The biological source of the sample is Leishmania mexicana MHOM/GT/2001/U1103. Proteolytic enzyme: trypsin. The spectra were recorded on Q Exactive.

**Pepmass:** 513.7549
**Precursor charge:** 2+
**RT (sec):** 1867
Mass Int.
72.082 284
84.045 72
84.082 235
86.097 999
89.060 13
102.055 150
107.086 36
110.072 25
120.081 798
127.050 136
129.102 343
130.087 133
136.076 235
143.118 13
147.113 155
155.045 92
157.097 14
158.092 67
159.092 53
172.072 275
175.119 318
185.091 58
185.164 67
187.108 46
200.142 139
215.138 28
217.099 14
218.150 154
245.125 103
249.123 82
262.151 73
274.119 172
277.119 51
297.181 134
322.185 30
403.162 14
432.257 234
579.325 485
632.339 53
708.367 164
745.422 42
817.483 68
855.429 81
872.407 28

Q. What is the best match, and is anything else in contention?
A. GNFEFGISR
Estimated probability: 0.99

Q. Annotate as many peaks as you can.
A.
imm E-H2O	84.05
imm L/I	86.10
imm E	102.06
imm F	120.08
b2-NH3	155.05
y1-NH3	158.09
b2	172.07
y1	175.12
y2-NH3	245.13
internal FE-CO	249.12
y2	262.15
internal FE	277.12
y4	432.26
y5	579.33
y6	708.37
y7	855.43

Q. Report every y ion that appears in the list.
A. y1, y2, y4, y5, y6 and y7.

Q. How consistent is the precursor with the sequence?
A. The calculated value is m/z 513.7538, and the resulting error is +2.1 ppm.

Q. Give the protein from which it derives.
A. Uncharacterized protein (LMXM_08_29_0150, E9AM64), residues 589 to 597.